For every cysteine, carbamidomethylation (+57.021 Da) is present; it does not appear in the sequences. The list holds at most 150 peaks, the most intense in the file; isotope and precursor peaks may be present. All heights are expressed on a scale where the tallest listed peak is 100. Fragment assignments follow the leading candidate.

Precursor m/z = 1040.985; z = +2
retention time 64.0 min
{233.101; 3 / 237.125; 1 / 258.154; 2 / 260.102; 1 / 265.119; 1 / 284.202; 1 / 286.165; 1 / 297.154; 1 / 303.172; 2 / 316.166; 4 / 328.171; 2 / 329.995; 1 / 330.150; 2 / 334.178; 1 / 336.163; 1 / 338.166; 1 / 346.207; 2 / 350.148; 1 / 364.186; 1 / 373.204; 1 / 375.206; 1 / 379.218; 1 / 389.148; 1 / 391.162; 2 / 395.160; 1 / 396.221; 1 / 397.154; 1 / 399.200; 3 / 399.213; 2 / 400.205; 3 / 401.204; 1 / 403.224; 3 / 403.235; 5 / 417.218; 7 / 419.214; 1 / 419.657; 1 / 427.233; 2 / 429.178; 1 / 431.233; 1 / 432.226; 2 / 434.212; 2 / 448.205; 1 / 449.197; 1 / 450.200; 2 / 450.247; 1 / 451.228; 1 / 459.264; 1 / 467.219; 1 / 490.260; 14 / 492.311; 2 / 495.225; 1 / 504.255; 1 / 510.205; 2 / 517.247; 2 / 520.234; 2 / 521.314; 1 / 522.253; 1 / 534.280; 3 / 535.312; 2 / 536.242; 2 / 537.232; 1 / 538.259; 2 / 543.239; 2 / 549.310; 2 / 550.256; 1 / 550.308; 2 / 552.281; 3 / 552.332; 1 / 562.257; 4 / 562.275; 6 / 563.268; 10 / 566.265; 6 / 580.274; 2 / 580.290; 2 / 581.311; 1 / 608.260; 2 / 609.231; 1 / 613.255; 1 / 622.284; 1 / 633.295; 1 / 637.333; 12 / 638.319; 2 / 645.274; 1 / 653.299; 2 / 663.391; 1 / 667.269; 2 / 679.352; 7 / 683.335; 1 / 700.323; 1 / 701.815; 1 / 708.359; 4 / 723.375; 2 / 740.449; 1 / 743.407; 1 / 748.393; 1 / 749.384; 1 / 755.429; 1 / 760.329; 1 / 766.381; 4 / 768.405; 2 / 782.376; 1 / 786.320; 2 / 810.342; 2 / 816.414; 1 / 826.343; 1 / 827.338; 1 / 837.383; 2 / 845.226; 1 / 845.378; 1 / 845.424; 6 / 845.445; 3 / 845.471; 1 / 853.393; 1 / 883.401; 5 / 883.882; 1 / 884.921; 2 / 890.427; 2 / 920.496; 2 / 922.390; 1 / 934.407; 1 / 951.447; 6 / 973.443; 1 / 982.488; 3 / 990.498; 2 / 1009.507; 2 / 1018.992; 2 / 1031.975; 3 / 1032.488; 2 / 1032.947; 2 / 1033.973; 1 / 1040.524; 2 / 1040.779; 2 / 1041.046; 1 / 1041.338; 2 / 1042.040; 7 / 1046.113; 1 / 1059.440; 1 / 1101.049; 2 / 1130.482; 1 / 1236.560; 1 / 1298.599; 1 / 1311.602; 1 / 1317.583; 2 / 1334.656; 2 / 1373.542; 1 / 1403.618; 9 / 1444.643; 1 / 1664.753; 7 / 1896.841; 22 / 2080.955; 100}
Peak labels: 316.166 = b3 | 346.207 = y3 | 364.186 = TYV internal | 399.200 = b4-H2O | 403.235 = y4 | 417.218 = b4 | 490.260 = y5 | 495.225 = MTYV internal | 510.205 = YVSC internal | 552.281 = a5 | 562.275 = b5-H2O | 580.274 = b5 | 637.333 = y6 | 679.352 = b6 | 701.815 = y12 2+ | 708.359 = y7 | 766.381 = b7 | 845.424 = y8 | 883.401 = y15 2+ | 990.498 = y9-H2O | 1031.975 = prec-H2O 2+ | 1236.560 = b10 | 1444.643 = b12 | 1664.753 = y14 | 1896.841 = y16 | 2080.955 = prec
Peptide call: AIMTYVSCFYHAFSGAQK
Chance of being right: 0.99
Close rivals: none in contention
Bond coverage: 12 of 17 | Observed mass: 2079.955 Da | Order not fixed by the main ion series: A1-I2, C8-Y10, A16-K18

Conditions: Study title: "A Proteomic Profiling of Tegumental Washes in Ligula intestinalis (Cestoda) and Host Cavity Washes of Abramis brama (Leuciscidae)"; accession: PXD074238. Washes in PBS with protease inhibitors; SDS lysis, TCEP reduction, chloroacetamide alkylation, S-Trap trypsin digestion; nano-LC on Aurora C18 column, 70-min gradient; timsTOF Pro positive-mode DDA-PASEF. The sample: extract: PBS wash with protease inhibitors. Peptides were produced with trypsin as the protease. Instrument | timsTOF Pro.